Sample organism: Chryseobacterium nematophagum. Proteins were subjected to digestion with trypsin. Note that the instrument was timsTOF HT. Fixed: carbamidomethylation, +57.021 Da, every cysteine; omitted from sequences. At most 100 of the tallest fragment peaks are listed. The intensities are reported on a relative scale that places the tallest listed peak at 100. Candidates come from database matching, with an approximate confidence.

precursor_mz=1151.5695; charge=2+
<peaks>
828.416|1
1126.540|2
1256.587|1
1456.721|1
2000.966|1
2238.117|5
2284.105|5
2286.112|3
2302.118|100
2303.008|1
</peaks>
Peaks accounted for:
1256.587,y11
1456.721,y13
2000.966,y18
828.416,b8-H2O
2302.118,precursor
What it could be:
* TTVTDNTLSLQ(+0.98)GM(+15.99)EVSMTTKK 30%
* TTVTDNTLSLQ(+0.98)GMEVSM(+15.99)TTKK 25%
* something unlisted 45%
The fragments leave the site open.